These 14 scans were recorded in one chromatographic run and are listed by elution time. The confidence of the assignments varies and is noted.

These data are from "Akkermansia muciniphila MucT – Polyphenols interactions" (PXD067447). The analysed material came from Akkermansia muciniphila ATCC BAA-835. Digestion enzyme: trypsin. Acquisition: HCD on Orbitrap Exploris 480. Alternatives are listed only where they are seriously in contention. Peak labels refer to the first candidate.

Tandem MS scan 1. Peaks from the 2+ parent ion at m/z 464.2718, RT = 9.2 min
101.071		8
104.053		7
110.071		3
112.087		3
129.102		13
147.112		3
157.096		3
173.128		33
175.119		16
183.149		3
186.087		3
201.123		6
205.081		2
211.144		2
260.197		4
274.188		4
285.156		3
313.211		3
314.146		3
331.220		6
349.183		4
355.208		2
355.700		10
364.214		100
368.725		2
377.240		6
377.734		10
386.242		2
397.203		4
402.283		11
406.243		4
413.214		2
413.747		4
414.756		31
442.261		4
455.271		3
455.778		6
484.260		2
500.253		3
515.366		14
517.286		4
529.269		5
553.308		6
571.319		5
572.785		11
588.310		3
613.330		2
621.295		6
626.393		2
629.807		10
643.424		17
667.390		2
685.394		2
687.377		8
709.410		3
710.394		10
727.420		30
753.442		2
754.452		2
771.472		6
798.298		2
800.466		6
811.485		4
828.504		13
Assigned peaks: 112.087 -> immonium R-NH3, 173.128 -> a2, 175.119 -> y1, 183.149 -> int PL-CO, 201.123 -> b2, 211.144 -> int PL, 313.211 -> y2-H2O, 331.220 -> y2, 355.208 -> y6-H2O++, 355.700 -> y6-NH3++, 364.214 -> y6++, 413.747 -> y7++, 455.271 -> precursor-H2O++, 500.253 -> y4-NH3, 517.286 -> y4, 553.308 -> int PLGER, 709.410 -> y6-H2O, 710.394 -> y6-NH3, 727.420 -> y6
Ranked matches:
  TVPLGERR	firm
Apparently also in the isolation window: VGQQIKVR [z=2] - 157.096 -> b2, 274.188 -> y2, 285.156 -> b3, 402.283 -> y3, 413.214 -> b4, 515.366 -> y4, 643.424 -> y5, 828.504 -> y7

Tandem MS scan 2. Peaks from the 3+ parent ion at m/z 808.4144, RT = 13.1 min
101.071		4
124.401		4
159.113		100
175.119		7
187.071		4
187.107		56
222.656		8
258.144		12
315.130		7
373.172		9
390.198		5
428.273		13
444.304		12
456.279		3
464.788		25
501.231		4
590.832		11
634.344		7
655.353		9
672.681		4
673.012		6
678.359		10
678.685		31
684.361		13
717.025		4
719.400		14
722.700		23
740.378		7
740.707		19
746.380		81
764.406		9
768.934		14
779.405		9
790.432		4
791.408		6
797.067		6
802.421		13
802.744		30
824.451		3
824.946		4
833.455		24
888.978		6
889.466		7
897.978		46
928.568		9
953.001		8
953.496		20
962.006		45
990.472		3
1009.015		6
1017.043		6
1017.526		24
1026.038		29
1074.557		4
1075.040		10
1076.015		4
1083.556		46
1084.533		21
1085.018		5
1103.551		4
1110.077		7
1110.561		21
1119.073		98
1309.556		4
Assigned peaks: 101.071 -> immonium Q, 159.113 -> a2, 175.119 -> y1, 187.071 -> int AD, 187.107 -> b2, 222.656 -> y3++, 258.144 -> b3, 315.130 -> int ADQ, 373.172 -> b4, 444.304 -> y3, 456.279 -> y7-NH3++, 464.788 -> y7++, 501.231 -> b5, 590.832 -> y9++, 655.353 -> y10++, 719.400 -> y11++, 722.700 -> y17+++, 746.380 -> y18+++, 768.934 -> y12++, 779.405 -> y19+++, 802.744 -> precursor-NH3+++, 824.451 -> y13-H2O++, 824.946 -> y13-NH3++, 833.455 -> y13++, 888.978 -> y14-H2O++, 889.466 -> y14-NH3++, 897.978 -> y14++, 928.568 -> y7, 953.001 -> y15-H2O++, 953.496 -> y15-NH3++, 962.006 -> y15++, 990.472 -> b17++, 1017.526 -> y16-NH3++, 1026.038 -> y16++, 1075.040 -> y17-NH3++, 1083.556 -> y17++, 1110.561 -> y18-NH3++, 1119.073 -> y18++
Ranked matches:
  SVADQQEEVKEHDQKIDRLR	firm

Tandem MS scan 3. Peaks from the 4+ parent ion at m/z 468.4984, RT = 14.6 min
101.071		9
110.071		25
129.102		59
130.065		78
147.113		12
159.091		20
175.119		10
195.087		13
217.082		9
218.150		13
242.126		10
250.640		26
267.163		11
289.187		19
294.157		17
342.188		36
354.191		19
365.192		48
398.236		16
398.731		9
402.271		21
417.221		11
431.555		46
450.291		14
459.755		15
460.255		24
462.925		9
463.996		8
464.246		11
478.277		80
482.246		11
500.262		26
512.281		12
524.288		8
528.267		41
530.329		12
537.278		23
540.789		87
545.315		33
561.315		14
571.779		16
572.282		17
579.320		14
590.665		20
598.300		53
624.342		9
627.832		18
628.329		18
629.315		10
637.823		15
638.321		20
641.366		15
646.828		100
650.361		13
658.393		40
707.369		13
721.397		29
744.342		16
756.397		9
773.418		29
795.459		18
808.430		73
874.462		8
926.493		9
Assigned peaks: 101.071 -> immonium Q, 110.071 -> immonium H, 175.119 -> y1, 195.087 -> b2, 294.157 -> b3, 365.192 -> b4, 398.236 -> y6++, 417.221 -> y3, 431.555 -> y11+++, 463.996 -> precursor-H2O++++, 464.246 -> precursor-NH3++++, 478.277 -> b5, 512.281 -> y8++, 540.789 -> y9++, 545.315 -> y4, 561.315 -> b6-H2O, 579.320 -> b6, 598.300 -> y10++, 637.823 -> y11-H2O++, 638.321 -> y11-NH3++, 641.366 -> y5-NH3, 646.828 -> y11++, 658.393 -> y5, 795.459 -> y6, 926.493 -> y7
Ranked matches:
  HGVALTPDGPMHIKNQR	firm
Apparently also in the isolation window: RGQWTDQQLAAK [z=3] - 147.113 -> y1, 218.150 -> y2, 289.187 -> y3, 342.188 -> b3, 402.271 -> y4, 528.267 -> b4, 530.329 -> y5, 629.315 -> b5, 744.342 -> b6, 773.418 -> y7, 874.462 -> y8

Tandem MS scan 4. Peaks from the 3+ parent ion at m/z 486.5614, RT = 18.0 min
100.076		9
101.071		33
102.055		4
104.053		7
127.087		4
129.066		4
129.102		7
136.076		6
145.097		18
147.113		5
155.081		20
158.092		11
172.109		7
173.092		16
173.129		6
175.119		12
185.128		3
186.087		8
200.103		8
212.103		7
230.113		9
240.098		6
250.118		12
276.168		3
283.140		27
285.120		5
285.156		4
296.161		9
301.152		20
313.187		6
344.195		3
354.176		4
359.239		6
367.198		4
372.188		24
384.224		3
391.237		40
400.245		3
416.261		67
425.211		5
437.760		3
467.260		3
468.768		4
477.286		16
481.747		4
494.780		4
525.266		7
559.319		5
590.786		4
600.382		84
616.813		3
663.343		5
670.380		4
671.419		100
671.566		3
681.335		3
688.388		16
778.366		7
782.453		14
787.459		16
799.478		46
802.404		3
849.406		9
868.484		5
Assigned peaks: 102.055 -> immonium E, 104.053 -> immonium M, 136.076 -> immonium Y, 158.092 -> y1-NH3, 175.119 -> y1, 250.118 -> a2, 425.211 -> y8++, 481.747 -> y9++, 525.266 -> y10++, 590.786 -> y11++, 663.343 -> y6, 778.366 -> y7, 849.406 -> y8
Ranked matches:
  NYMSLADGSEKSR	good

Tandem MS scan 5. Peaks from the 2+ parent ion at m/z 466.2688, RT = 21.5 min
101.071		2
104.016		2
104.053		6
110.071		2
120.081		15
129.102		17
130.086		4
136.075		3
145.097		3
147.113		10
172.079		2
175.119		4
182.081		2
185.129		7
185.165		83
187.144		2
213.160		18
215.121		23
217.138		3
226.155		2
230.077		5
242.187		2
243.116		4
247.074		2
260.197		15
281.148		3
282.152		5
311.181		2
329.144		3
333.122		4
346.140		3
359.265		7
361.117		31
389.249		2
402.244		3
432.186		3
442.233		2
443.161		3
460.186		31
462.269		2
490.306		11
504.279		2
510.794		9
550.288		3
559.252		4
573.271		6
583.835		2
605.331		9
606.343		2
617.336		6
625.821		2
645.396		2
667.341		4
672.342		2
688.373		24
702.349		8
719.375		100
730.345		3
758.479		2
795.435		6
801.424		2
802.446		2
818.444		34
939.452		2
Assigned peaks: 104.053 -> immonium M, 129.102 -> y1-H2O, 130.086 -> y1-NH3, 147.113 -> y1, 185.165 -> a2, 213.160 -> b2, 230.077 -> int ND, 242.187 -> y2-H2O, 247.074 -> int DM, 260.197 -> y2, 329.144 -> int VND, 346.140 -> int DMV, 359.265 -> y3, 361.117 -> int NDM, 442.233 -> b4, 460.186 -> int VNDM, 490.306 -> y4, 573.271 -> b5, 605.331 -> y5, 672.342 -> b6, 702.349 -> y6-NH3, 719.375 -> y6, 801.424 -> y7-NH3, 818.444 -> y7
Ranked matches:
  LVNDMVIK	firm

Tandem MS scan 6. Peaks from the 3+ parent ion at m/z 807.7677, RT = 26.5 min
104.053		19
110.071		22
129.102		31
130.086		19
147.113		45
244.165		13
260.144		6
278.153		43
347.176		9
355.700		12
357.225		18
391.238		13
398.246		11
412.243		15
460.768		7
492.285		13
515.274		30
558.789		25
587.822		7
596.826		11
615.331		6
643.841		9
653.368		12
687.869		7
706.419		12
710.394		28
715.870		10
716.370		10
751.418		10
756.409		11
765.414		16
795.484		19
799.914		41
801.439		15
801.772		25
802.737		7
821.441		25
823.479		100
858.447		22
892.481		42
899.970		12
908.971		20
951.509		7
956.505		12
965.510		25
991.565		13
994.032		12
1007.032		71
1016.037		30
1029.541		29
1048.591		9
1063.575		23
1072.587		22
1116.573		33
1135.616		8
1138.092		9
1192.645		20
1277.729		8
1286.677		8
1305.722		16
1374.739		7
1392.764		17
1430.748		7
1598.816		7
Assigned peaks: 104.053 -> immonium M, 110.071 -> immonium H, 129.102 -> y1-H2O, 130.086 -> y1-NH3, 147.113 -> y1, 260.144 -> y2-H2O, 278.153 -> y2, 355.700 -> b7++, 357.225 -> b3, 391.238 -> y3, 412.243 -> b8++, 460.768 -> b9++, 492.285 -> y4, 515.274 -> y9++, 558.789 -> y10++, 587.822 -> b13-H2O++, 596.826 -> b13++, 615.331 -> y11++, 643.841 -> y12++, 653.368 -> b6, 706.419 -> y6, 710.394 -> b7, 715.870 -> y14++, 716.370 -> y14++ M+1, 756.409 -> b16-H2O++, 765.414 -> b16++, 795.484 -> a8, 799.914 -> y16++, 801.772 -> precursor-H2O+++, 821.441 -> y7, 823.479 -> b8, 858.447 -> b18++, 892.481 -> y8, 899.970 -> b19-H2O++, 908.971 -> b19++, 956.505 -> b20-H2O++, 965.510 -> b20++, 991.565 -> b10, 1007.032 -> b21-H2O++, 1016.037 -> b21++, 1029.541 -> y9, 1048.591 -> b11, 1063.575 -> b22-H2O++, 1116.573 -> y10, 1135.616 -> b12, 1138.092 -> b23++, 1192.645 -> b13, 1277.729 -> a14, 1286.677 -> y12, 1305.722 -> b14, 1374.739 -> b15-H2O, 1392.764 -> b15, 1598.816 -> y16
Ranked matches:
  ISRPAQGLPAGSGLSHADTLTLMK	firm

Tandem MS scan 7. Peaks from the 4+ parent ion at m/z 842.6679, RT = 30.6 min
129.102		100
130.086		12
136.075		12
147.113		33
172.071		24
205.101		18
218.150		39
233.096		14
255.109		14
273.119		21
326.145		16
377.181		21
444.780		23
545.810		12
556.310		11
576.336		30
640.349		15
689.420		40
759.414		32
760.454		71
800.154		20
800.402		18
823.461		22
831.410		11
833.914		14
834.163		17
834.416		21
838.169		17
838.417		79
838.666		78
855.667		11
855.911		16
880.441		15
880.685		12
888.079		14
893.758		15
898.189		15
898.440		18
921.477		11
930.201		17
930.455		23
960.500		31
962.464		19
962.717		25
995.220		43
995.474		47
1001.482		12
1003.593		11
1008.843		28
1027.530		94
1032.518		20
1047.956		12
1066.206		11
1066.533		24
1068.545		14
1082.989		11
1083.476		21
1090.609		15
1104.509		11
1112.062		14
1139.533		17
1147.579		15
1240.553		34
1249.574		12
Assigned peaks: 129.102 -> y1-H2O, 130.086 -> y1-NH3, 147.113 -> y1, 172.071 -> b2, 218.150 -> y2, 255.109 -> b3-H2O, 273.119 -> b3, 326.145 -> b4-H2O, 444.780 -> y9++, 545.810 -> y11++, 576.336 -> y6, 640.349 -> y20+++, 689.420 -> y7, 759.414 -> y16++, 760.454 -> y8, 823.461 -> y17++, 831.410 -> y25+++, 838.169 -> precursor-H2O++++, 838.417 -> precursor-NH3++++, 838.666 -> precursor-NH3++++ M+1, 893.758 -> b26+++, 921.477 -> y27+++, 1003.593 -> y10, 1008.843 -> y29+++, 1032.518 -> y30+++, 1066.206 -> y31+++, 1066.533 -> y31+++ M+1, 1082.989 -> b21++, 1090.609 -> y11, 1104.509 -> b10, 1139.533 -> b22++, 1240.553 -> b24++
Ranked matches:
  GNTAFDNRDLSEECGLKGGEALSDKALSSAIAK	firm

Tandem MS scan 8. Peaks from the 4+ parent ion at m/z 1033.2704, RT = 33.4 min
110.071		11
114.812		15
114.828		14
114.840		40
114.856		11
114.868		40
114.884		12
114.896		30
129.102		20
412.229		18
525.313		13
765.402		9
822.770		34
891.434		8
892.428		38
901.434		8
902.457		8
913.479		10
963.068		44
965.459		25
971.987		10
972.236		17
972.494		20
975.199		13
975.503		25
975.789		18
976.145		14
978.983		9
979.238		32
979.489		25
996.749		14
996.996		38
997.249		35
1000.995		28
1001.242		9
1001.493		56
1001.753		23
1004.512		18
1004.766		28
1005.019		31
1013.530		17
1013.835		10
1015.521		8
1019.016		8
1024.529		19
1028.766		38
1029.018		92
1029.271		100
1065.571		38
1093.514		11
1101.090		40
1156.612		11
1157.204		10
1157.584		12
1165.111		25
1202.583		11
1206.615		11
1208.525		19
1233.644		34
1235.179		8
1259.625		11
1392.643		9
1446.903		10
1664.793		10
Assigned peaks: 110.071 -> immonium H, 129.102 -> y1-H2O, 412.229 -> y4, 525.313 -> y5, 765.402 -> y14++, 822.770 -> y22+++, 891.434 -> b7, 892.428 -> b16-H2O++, 901.434 -> b16++, 913.479 -> y25+++, 965.459 -> b17++, 1000.995 -> b18++, 1001.493 -> b18++ M+1, 1004.512 -> y36++++, 1004.766 -> y36++++ M+1, 1005.019 -> y36++++ M+2, 1028.766 -> precursor-H2O++++, 1029.018 -> precursor-NH3++++, 1029.271 -> precursor-NH3++++ M+1, 1065.571 -> y19++, 1093.514 -> b9, 1101.090 -> y20++, 1156.612 -> y21-NH3++, 1165.111 -> y21++, 1202.583 -> b32+++, 1206.615 -> y11, 1208.525 -> b10, 1233.644 -> y22++, 1392.643 -> b12, 1664.793 -> b15
Ranked matches:
  DFIRDMISDDLASGKHQAPVTRFPPEPNGYLHIGHAK	good

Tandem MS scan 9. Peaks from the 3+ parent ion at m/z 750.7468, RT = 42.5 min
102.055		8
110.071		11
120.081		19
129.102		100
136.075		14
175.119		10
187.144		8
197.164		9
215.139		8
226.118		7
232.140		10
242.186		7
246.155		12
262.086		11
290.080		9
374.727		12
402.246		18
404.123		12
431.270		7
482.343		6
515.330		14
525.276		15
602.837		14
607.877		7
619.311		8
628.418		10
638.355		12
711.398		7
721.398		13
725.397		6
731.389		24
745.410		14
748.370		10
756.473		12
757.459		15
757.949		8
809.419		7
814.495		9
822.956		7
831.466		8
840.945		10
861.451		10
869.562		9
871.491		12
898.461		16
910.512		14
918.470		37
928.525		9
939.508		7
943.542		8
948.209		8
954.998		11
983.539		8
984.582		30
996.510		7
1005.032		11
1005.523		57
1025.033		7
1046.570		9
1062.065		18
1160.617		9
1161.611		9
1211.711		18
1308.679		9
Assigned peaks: 102.055 -> immonium E, 120.081 -> immonium F, 175.119 -> y1, 242.186 -> b2, 246.155 -> y2, 602.837 -> b11++, 619.311 -> y5, 711.398 -> b7-H2O, 748.370 -> y6, 861.451 -> y7, 918.470 -> y8, 943.542 -> b9, 996.510 -> y18-NH3++, 1005.032 -> y18++, 1046.570 -> y9, 1160.617 -> y10, 1161.611 -> y10 M+1
Ranked matches:
  KITIDSATLFNKGLEMIEAR	firm

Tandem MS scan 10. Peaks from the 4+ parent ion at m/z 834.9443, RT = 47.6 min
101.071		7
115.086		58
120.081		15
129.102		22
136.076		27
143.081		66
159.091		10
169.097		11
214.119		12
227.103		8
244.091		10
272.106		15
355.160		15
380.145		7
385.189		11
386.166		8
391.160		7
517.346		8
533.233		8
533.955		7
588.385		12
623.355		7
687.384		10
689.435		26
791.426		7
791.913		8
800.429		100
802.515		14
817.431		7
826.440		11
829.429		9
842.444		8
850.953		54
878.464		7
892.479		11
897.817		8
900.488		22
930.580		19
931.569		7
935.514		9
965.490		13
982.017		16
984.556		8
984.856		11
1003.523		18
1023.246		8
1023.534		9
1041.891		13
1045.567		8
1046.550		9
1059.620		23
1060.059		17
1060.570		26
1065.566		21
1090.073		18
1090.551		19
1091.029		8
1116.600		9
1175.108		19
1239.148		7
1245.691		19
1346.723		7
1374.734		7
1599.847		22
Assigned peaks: 101.071 -> immonium Q, 115.086 -> a2, 120.081 -> immonium F, 129.102 -> y1-H2O, 136.076 -> immonium Y, 143.081 -> b2, 159.091 -> immonium W, 214.119 -> b3, 227.103 -> int PE, 244.091 -> int AGD, 355.160 -> int PEQ, 380.145 -> int SEY, 386.166 -> b5, 391.160 -> int AGDF, 517.346 -> y4, 533.233 -> b6, 533.955 -> y13+++, 588.385 -> y5, 623.355 -> b13++, 687.384 -> y11++, 689.435 -> y6, 791.426 -> y13-H2O++, 791.913 -> y13-NH3++, 800.429 -> y13++, 802.515 -> y7, 826.440 -> y21+++, 842.444 -> b9-H2O, 850.953 -> y14++, 897.817 -> y23+++, 900.488 -> y15++, 930.580 -> y8, 935.514 -> y24+++, 982.017 -> y16++, 1041.891 -> y27+++, 1045.567 -> b11, 1046.550 -> b20++, 1059.620 -> y9, 1065.566 -> y28+++, 1175.108 -> y20++, 1239.148 -> y21++, 1245.691 -> b13, 1374.734 -> b14, 1599.847 -> y13
Ranked matches:
  AAAGDFITLKGISEYVTPEQWEQLTATLRK	firm

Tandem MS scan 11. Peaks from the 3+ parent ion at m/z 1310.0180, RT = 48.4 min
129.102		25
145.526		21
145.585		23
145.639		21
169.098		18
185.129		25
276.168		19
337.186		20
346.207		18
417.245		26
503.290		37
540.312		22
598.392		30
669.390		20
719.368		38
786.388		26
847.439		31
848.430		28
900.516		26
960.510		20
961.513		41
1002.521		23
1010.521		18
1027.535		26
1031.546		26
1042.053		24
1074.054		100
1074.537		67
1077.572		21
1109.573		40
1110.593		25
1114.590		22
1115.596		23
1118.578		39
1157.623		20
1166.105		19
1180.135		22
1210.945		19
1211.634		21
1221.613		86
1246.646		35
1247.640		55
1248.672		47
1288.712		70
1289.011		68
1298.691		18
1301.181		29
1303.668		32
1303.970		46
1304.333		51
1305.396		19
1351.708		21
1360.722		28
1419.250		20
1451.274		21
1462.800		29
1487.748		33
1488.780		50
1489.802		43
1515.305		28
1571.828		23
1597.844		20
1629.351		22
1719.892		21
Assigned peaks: 129.102 -> y1-H2O, 185.129 -> b2, 540.312 -> b5, 598.392 -> y6, 786.388 -> b7, 1027.535 -> b10, 1042.053 -> y20-CH4SO++, 1074.054 -> y20++, 1077.572 -> y21-CH4SO++, 1109.573 -> y21++, 1166.105 -> y22++, 1210.945 -> y34+++, 1304.333 -> precursor-NH3+++, 1451.274 -> y27++, 1515.305 -> y29++, 1571.828 -> y30++, 1597.844 -> b15, 1629.351 -> y31++
Ranked matches:
  ALLNQMDLGASLEQLLAPGKANSFRDSENVM(ox)PALLGK	good
Apparently also in the isolation window: FLELLGNLAADLKPYGDTSALAAQK [z=2] - 346.207 -> y3, 417.245 -> y4, 503.290 -> b4, 1157.623 -> b11, 1221.613 -> y12, 1462.800 -> y14, 1719.892 -> y17

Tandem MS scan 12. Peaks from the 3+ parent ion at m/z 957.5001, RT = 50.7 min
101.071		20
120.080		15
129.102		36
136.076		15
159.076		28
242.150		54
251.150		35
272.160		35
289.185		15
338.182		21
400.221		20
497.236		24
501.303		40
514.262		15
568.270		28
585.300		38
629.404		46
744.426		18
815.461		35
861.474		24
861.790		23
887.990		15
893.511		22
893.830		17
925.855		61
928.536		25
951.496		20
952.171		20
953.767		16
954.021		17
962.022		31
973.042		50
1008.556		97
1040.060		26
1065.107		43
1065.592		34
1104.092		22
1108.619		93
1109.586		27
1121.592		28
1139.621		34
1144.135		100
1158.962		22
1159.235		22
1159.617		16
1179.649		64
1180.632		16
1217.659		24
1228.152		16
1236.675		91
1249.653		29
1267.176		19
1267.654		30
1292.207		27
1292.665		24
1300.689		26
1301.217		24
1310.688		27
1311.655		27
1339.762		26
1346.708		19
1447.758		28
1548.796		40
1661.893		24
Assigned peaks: 101.071 -> immonium Q, 120.080 -> immonium F, 251.150 -> b2, 338.182 -> b3, 568.270 -> b10++, 951.496 -> precursor-H2O+++, 1040.060 -> y18++, 1267.176 -> y22++, 1310.688 -> y23++
Ranked matches:
  IHSPNENFPVDLFSKGIDMSQILLR	tentative

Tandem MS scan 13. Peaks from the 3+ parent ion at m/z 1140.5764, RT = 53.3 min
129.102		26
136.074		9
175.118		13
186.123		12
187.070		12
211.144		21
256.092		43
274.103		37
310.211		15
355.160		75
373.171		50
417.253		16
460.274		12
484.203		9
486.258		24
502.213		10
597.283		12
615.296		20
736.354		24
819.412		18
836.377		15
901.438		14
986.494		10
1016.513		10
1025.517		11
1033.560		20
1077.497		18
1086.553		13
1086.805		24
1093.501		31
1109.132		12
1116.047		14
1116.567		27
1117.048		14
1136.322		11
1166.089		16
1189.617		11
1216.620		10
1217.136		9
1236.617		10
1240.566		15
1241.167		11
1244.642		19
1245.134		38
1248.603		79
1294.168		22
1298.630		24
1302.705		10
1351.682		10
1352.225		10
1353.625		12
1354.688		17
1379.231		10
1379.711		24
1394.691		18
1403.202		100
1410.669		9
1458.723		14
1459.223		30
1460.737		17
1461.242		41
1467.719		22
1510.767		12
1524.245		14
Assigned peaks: 129.102 -> y1-H2O, 187.070 -> b2, 211.144 -> int PL, 256.092 -> b3-H2O, 274.103 -> b3, 310.211 -> int PLV, 355.160 -> b4-H2O, 373.171 -> b4, 460.274 -> y4, 486.258 -> b5, 597.283 -> b6-H2O, 615.296 -> b6, 836.377 -> y8, 1093.501 -> y10, 1248.603 -> y23++, 1354.688 -> y25++, 1394.691 -> y26-NH3++, 1403.202 -> y26++, 1458.723 -> y27-H2O++, 1459.223 -> y27-NH3++, 1467.719 -> y27++
Ranked matches:
  DASVIEPLVPVDLVVDHSVQVDWAGCTDALEK	good

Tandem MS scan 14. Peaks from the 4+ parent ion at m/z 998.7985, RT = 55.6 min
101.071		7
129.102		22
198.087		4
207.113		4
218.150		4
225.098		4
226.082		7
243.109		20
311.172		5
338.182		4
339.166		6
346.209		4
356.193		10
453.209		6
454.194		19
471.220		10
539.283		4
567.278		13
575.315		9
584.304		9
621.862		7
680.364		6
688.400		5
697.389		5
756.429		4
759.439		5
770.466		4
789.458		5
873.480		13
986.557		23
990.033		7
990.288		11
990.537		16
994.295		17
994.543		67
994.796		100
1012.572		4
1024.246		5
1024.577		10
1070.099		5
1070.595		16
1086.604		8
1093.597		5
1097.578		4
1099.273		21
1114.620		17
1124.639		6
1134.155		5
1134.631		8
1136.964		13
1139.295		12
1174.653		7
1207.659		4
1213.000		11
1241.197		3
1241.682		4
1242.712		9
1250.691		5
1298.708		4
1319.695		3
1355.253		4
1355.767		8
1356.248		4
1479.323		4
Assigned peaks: 101.071 -> a1, 129.102 -> y1-H2O, 218.150 -> y2, 225.098 -> b2-H2O, 226.082 -> b2-NH3, 243.109 -> b2, 338.182 -> b3-H2O, 339.166 -> b3-NH3, 346.209 -> y3, 356.193 -> b3, 453.209 -> b4-H2O, 454.194 -> b4-NH3, 471.220 -> b4, 567.278 -> b5-NH3, 575.315 -> y5, 584.304 -> b5, 621.862 -> y11++, 680.364 -> b6-NH3, 688.400 -> y6, 697.389 -> b6, 756.429 -> y21+++, 759.439 -> y7, 770.466 -> y14++, 789.458 -> y22+++, 873.480 -> y8, 986.557 -> y9, 994.295 -> precursor-H2O++++, 994.543 -> precursor-NH3++++, 994.796 -> precursor-NH3++++ M+1, 1012.572 -> y19++, 1070.099 -> y20++, 1099.273 -> y31+++, 1114.620 -> y10, 1136.964 -> y32+++, 1174.653 -> y33+++, 1213.000 -> y34+++, 1241.197 -> y23++, 1242.712 -> y11, 1250.691 -> y35+++, 1298.708 -> y24++, 1355.253 -> y25++
Ranked matches:
  QNIDLISSANKVLDDVKDNAAVEIAIKQLNALTQQAK	firm